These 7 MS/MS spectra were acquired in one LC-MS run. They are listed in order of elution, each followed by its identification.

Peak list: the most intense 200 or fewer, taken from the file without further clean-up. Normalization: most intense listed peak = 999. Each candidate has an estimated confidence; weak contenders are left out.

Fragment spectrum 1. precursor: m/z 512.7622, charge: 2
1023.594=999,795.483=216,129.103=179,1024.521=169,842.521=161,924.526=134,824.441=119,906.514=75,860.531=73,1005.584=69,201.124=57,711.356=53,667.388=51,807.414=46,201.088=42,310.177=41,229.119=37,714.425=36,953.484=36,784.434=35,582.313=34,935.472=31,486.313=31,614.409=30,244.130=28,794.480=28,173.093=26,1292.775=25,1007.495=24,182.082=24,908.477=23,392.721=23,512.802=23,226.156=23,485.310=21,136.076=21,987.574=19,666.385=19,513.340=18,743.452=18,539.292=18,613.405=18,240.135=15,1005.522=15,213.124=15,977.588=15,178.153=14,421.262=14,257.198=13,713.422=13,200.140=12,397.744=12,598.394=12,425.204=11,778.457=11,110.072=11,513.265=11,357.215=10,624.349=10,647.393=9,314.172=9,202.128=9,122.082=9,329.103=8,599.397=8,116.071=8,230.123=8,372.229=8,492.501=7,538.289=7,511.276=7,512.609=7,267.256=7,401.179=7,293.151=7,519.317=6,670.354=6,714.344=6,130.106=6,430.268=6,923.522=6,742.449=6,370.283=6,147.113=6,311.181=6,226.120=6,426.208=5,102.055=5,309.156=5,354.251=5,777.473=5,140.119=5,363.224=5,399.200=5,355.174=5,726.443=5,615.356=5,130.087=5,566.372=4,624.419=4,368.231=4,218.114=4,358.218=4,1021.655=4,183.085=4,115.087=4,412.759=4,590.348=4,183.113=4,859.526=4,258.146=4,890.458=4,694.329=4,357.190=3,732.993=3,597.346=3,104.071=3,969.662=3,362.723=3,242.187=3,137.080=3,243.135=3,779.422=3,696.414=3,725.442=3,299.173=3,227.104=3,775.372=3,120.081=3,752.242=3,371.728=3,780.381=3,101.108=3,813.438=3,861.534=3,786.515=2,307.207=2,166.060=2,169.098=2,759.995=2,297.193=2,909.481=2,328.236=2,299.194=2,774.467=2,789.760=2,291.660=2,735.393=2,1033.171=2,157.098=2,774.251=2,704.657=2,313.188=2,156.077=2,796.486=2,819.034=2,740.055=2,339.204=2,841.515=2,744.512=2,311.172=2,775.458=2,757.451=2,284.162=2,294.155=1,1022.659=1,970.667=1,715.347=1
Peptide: AELEARHQA
Confidence in the match: high
Formula: C42H69N15O15
Explained intensity: 16%
Protein's organism: Homo sapiens
Neutral mass: 1023.510 Da
Peak labels:
ion	m/z
y(2)	218.114
y(3)	355.174
y(5)	582.313
y(5)^2	291.660
y(6)	711.356
y(7)	824.441
y(8)	953.484
b(2)	201.088
b(3)	314.172
b(6)	670.354
b(7)	807.414
b(8)	935.472
y(6)-NH3	694.329
b(4)-H2O	425.204
a(2)	173.093
a(7)	779.422
prec	1024.521
imm(E)	102.055
imm(H)	110.072
b(4)-H2O+i	426.208
Likely co-fragmented peptide: VEKKIDKY [z=2] - y(1) 182.082, b(2) 229.119, y(2) 310.177, b(3) 357.215, b(4) 485.310, y(4) 538.289, b(5) 598.394, y(5) 666.385, b(6) 713.422, y(6) 794.480, b(7) 841.515, y(7) 923.522

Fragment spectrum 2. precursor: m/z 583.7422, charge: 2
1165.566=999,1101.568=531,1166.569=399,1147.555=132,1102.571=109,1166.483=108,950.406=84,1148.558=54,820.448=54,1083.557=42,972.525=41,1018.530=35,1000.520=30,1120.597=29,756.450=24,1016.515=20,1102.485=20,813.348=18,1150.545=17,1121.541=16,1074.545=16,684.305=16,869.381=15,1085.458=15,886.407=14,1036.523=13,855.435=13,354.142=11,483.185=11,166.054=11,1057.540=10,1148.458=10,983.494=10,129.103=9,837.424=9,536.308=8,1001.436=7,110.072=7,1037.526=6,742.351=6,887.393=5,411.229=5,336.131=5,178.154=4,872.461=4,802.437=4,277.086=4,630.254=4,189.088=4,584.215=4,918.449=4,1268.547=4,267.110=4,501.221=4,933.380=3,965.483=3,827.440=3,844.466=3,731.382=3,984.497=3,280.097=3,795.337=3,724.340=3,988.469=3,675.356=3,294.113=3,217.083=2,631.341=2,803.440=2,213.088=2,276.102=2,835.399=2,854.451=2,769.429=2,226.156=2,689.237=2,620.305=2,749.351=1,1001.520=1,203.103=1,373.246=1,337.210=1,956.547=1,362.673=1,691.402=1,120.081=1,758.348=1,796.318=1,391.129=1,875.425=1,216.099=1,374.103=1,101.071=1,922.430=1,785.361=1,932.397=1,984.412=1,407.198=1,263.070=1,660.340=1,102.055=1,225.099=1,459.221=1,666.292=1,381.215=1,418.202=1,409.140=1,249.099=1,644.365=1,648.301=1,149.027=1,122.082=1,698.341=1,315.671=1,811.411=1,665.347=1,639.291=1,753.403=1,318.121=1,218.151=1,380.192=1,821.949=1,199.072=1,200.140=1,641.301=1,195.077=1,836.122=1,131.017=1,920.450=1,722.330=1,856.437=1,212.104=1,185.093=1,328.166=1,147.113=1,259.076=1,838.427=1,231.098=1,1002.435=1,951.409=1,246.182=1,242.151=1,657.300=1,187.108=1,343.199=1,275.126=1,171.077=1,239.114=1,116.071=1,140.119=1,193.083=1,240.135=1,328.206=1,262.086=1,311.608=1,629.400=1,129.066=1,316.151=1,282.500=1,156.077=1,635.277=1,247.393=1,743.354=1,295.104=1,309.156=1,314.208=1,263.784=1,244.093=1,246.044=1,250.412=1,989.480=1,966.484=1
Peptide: SEHEFKENM[+15.9949]
Confidence in the match: high
Formula: C48H71N13O19S
Explained intensity: 11%
Protein's organism: Homo sapiens
Neutral mass: 1165.470 Da
Peak labels:
ion	m/z
y(1)	166.054
y(2)	280.097
y(3)	409.140
y(5)	684.305
y(6)	813.348
y(7)	950.406
b(2)	217.083
b(3)	354.142
b(4)	483.185
b(5)	630.254
b(6)	758.348
b(7)	887.393
b(8)	1001.436
b(8)^2	501.221
y(2)-CH4SO	216.099
y(2)-H2O	262.086
y(2)-NH3	263.070
y(3)-H2O	391.129
y(5)-CH4SO	620.305
y(5)-H2O	666.292
y(6)-CH4SO	749.351
y(6)-H2O	795.337
y(6)-NH3	796.318
y(7)-CH4SO	886.407
y(7)-H2O	932.397
y(7)-NH3	933.380
b(2)-H2O	199.072
b(3)-H2O	336.131
b(7)-H2O	869.381
b(8)-NH3	984.412
a(2)	189.088
prec	1166.483
imm(E)	102.055
imm(H)	110.072
imm(F)	120.081
y(7)+i	951.409
b(8)+i	1002.435

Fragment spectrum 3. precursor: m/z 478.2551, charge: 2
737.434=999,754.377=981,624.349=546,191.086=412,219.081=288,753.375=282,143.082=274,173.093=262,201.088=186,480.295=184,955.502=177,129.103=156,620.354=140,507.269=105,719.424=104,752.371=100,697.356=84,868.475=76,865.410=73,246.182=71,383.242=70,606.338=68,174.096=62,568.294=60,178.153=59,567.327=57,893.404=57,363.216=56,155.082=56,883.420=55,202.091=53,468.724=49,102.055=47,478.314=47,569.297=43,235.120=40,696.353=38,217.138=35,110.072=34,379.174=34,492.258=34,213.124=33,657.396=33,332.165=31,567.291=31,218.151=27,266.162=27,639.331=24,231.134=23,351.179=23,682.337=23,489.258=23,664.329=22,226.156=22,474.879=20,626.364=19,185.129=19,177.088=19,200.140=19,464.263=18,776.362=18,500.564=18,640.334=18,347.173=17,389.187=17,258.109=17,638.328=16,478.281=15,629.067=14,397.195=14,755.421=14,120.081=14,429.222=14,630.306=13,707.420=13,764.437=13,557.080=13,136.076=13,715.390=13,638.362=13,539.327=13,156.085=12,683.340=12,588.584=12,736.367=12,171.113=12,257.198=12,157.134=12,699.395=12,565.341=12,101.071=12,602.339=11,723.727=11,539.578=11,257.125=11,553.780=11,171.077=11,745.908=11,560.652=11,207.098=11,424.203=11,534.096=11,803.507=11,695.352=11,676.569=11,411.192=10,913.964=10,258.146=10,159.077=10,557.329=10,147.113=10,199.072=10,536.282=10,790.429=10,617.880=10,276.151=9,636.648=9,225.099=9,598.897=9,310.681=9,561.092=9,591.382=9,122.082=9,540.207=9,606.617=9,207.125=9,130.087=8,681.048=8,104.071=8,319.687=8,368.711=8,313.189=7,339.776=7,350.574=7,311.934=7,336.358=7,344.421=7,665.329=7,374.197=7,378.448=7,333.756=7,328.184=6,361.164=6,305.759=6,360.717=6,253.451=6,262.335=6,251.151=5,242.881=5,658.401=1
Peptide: SMLGSPHKV
Confidence in the match: very high
Formula: C41H70N12O12S
Explained intensity: 42%
Protein's organism: Homo sapiens
Neutral mass: 954.496 Da
Peak labels:
ion	m/z
y(2)	246.182
y(3)	383.242
y(4)	480.295
y(5)	567.327
y(6)	624.349
y(7)	737.434
y(8)	868.475
b(2)	219.081
b(3)	332.165
b(4)	389.187
y(6)-H2O	606.338
y(7)-H2O	719.424
a(2)	191.086
prec	955.502
LG internal	171.113
PH-CO internal	207.125
PH internal	235.120
LGS internal	258.146
HK internal	266.162
PHK internal	363.216
GSPH internal	379.174
imm(H)	110.072
Likely co-fragmented peptide: AEGGASRFSA [z=2] - y(2) 177.088, b(2) 201.088, b(3) 258.109, y(5) 567.291, y(6) 638.328, y(7) 695.352, y(8) 752.371

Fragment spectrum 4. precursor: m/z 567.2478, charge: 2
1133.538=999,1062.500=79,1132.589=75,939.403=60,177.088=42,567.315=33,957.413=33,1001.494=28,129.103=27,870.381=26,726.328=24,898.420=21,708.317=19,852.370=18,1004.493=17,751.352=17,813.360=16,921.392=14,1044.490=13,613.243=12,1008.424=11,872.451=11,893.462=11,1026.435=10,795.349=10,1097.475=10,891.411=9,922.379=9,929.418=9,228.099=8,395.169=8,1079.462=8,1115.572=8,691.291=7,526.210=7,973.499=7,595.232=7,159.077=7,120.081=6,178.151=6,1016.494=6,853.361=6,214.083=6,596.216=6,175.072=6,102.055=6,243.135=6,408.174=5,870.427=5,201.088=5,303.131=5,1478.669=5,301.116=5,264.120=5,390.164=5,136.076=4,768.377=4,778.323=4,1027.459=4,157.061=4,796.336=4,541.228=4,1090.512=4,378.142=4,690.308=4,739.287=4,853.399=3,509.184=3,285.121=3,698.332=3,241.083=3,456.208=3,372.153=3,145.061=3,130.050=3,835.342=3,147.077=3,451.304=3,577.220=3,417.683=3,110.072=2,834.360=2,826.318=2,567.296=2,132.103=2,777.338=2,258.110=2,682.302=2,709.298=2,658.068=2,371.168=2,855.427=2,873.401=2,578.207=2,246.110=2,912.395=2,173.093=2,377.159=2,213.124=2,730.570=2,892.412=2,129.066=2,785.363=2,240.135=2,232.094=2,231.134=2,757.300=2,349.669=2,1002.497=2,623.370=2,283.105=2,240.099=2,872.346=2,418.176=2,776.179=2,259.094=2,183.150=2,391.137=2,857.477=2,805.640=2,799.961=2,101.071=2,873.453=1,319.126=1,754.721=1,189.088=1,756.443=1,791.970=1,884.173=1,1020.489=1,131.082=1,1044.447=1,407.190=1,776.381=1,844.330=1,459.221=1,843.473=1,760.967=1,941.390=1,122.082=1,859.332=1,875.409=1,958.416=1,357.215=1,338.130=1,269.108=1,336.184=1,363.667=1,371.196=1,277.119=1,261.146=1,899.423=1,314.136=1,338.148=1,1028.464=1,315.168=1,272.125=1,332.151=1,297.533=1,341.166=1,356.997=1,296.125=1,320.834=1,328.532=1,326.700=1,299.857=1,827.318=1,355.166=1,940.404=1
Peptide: QEHMSISGSSA
Confidence in the match: very high
Formula: C44H72N14O19S
Explained intensity: 19%
Protein's organism: Homo sapiens
Neutral mass: 1132.481 Da
Peak labels:
ion	m/z
y(2)	177.088
y(3)	264.120
y(5)	408.174
b(2)	258.110
b(3)	395.169
b(4)	526.210
b(5)	613.243
b(6)	726.328
b(6)^2	363.667
b(7)	813.360
b(8)	870.381
b(9)	957.413
b(10)	1044.447
y(2)-H2O	159.077
y(3)-H2O	246.110
y(4)-H2O	303.131
y(5)-H2O	390.164
b(2)-H2O	240.099
b(2)-NH3	241.083
b(3)-H2O	377.159
b(3)-NH3	378.142
b(4)-NH3	509.184
b(5)-H2O	595.232
b(5)-NH3	596.216
b(6)-H2O	708.317
b(6)-NH3	709.298
b(7)-H2O	795.349
b(7)-NH3	796.336
b(8)-H2O	852.370
b(8)-NH3	853.361
b(9)-H2O	939.403
b(10)-H2O	1026.435
a(1)	101.071
a(6)	698.332
a(7)	785.363
a(9)	929.418
imm(E)	102.055
imm(H)	110.072
b(9)-H2O+i	940.404
b(9)+i	958.416

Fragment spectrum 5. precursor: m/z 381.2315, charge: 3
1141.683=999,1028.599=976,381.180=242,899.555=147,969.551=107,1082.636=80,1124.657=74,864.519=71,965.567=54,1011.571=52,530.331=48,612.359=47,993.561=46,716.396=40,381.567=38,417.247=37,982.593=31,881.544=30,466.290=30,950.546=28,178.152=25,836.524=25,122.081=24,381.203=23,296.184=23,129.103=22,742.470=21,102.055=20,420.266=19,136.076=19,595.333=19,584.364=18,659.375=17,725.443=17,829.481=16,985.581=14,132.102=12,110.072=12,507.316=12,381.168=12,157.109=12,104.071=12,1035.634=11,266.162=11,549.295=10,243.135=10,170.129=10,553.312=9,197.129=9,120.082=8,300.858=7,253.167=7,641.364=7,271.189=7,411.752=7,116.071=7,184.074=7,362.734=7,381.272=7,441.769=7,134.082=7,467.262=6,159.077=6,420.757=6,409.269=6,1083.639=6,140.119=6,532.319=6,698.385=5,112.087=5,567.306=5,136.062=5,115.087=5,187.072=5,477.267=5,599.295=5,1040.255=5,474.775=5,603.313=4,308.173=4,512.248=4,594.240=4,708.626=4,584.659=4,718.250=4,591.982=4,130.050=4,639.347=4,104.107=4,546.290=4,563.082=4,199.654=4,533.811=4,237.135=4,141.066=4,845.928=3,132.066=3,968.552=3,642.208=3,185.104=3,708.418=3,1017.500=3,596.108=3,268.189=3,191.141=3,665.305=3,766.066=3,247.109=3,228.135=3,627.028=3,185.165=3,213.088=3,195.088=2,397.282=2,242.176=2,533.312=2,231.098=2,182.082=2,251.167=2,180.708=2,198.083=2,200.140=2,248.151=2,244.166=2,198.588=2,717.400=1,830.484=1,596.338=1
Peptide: RRLGELREL
Confidence in the match: high
Formula: C48H88N18O14
Explained intensity: 39%
Protein's organism: Homo sapiens
Neutral mass: 1140.673 Da
Peak labels:
ion	m/z
y(1)	132.102
y(3)	417.247
y(4)	530.331
y(5)	659.375
y(6)	716.396
y(7)	829.481
y(8)	985.581
b(2)^2	157.109
b(5)	612.359
b(6)	725.443
b(7)	881.544
y(2)-H2O	243.135
y(5)-H2O	641.364
y(6)-H2O	698.385
y(8)-NH3	968.552
b(2)-NH3	296.184
b(3)-NH3	409.269
b(4)-NH3	466.290
b(5)-NH3	595.333
b(6)-NH3	708.418
b(7)-NH3	864.519
b(8)-NH3	993.561
a(5)	584.364
prec	1141.683
imm(E)	102.055
imm(R-NH3)	112.087
b(5)-NH3+i	596.338
y(6)+i	717.400
y(7)+i	830.484

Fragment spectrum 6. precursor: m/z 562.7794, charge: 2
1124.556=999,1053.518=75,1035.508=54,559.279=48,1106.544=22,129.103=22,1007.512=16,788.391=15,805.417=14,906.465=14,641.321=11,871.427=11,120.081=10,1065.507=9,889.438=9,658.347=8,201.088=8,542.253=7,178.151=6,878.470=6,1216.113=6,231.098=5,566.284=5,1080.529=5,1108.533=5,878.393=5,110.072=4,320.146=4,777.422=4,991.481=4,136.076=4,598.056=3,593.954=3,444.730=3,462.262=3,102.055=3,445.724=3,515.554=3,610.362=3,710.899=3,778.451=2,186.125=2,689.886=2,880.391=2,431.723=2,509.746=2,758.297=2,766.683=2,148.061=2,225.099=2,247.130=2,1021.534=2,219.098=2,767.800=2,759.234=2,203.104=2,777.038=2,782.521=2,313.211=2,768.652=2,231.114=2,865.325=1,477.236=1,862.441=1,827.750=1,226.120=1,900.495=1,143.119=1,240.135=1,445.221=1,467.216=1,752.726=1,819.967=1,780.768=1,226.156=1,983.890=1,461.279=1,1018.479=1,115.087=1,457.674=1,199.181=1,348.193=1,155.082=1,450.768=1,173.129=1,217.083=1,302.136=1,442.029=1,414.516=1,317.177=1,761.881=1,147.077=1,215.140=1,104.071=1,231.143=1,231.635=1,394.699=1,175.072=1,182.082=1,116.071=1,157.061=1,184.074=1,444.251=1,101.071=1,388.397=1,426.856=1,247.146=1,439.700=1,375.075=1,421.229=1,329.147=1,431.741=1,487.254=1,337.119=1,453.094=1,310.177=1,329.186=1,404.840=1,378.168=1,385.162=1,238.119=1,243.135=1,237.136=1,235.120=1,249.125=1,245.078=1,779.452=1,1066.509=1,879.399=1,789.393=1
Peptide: RRMDVFTEA
Confidence in the match: high
Formula: C47H77N15O15S
Explained intensity: 81%
Protein's organism: Homo sapiens
Neutral mass: 1123.544 Da
Peak labels:
ion	m/z
y(2)	219.098
y(3)	320.146
y(4)	467.216
y(5)	566.284
b(2)	313.211
b(3)	444.251
b(4)	559.279
b(5)	658.347
b(6)	805.417
b(7)	906.465
b(8)	1035.508
y(2)-H2O	201.088
y(3)-H2O	302.136
b(4)-NH3	542.253
b(5)-NH3	641.321
b(6)-NH3	788.391
b(6)-NH3^2	394.699
b(7)-NH3	889.438
b(7)-H2O^2	444.730
b(7)-NH3^2	445.221
b(8)-NH3	1018.479
b(8)-NH3^2	509.746
a(6)	777.422
a(7)	878.470
a(8)	1007.512
prec	1124.556
imm(E)	102.055
imm(F)	120.081
b(6)-NH3+i	789.393

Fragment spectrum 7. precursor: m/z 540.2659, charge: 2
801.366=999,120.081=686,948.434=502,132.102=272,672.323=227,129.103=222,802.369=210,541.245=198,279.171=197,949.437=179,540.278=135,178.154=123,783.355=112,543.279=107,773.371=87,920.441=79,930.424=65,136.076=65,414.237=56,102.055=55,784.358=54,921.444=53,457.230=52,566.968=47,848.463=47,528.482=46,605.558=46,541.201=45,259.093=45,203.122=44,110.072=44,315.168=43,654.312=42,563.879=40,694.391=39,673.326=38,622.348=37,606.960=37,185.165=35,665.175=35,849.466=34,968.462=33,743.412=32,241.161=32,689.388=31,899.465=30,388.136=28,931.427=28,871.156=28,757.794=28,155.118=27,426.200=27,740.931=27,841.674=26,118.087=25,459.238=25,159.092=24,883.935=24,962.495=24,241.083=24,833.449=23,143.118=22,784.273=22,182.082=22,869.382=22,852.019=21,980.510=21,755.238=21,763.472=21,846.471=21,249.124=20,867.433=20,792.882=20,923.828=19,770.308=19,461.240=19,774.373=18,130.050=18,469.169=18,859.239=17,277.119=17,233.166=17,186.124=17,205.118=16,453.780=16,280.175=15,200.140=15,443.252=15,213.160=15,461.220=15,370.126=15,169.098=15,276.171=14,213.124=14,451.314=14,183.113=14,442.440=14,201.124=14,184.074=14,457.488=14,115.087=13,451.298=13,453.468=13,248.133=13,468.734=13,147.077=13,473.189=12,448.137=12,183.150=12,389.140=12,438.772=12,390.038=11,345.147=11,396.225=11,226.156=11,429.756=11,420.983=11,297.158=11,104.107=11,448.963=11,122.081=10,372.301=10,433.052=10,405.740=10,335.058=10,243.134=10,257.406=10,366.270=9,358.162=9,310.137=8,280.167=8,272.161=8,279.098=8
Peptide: KADVEEEFL
Confidence in the match: very high
Formula: C48H74N10O18
Explained intensity: 62%
Protein's organism: Homo sapiens
Neutral mass: 1078.517 Da
Peak labels:
ion	m/z
y(1)	132.102
y(2)	279.171
b(2)	200.140
b(3)	315.168
b(4)	414.237
b(5)	543.279
b(6)	672.323
b(7)	801.366
b(8)	948.434
b(2)-NH3	183.113
b(3)-H2O	297.158
b(4)-H2O	396.225
b(6)-H2O	654.312
b(7)-H2O	783.355
b(8)-H2O	930.424
a(7)	773.371
a(8)	920.441
EE-H2O internal	241.083
EF-CO internal	249.124
EE internal	259.093
EF internal	277.119
VEE internal	358.162
EEE-H2O internal	370.126
EEE internal	388.136
DVEE internal	473.189
imm(E)	102.055
imm(F)	120.081
y(2)+i	280.175
EEE internal+i	389.140
b(6)+i	673.326
a(7)+i	774.373
b(7)-H2O+i	784.358
b(7)+i	802.369
a(8)+i	921.444
b(8)-H2O+i	931.427
b(8)+i	949.437

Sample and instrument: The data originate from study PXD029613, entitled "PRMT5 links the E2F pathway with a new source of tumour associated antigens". The specimen is from Homo sapiens. Protease digestion: not performed. The experiment used Orbitrap Fusion Lumos as its mass spectrometer.